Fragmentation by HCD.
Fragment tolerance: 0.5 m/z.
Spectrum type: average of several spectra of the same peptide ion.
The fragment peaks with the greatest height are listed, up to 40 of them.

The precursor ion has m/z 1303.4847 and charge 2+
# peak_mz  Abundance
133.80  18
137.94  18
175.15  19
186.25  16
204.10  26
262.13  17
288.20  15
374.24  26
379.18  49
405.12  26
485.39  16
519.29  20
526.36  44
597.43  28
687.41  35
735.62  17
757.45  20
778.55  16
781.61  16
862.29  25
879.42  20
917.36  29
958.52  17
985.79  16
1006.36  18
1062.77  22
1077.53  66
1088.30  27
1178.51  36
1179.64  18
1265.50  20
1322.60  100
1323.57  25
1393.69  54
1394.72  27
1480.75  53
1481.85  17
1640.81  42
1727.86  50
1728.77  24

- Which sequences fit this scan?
  NVC[Carbamidomethyl]DENFSC[Carbamidomethyl]SAGSTC[Carbamidomethyl]C[Carbamidomethyl]C[Carbamidomethyl]AFGFR (0.99)

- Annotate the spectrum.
  y1 = 175.15 | a2 = 186.25 | b3 = 374.24 | y3 = 379.18 | y4 = 526.36 | y5 = 597.43 | y6 = 757.45 | b7-NH3 = 862.29 | b7 = 879.42 | y7 = 917.36 | y8 = 1077.53 | y9 = 1178.51 | y9 iso1 = 1179.64 | y10 = 1265.50 | y11 = 1322.60 | y12 = 1393.69 | y12 iso1 = 1394.72 | y13 = 1480.75 | y13 iso1 = 1481.85 | y14 = 1640.81 | y15 = 1727.86 | y15 iso1 = 1728.77

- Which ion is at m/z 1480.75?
  Identity of m/z 1480.75: y13 - the last 13 residues (SAGSTCCCAFGFR), charge 1+.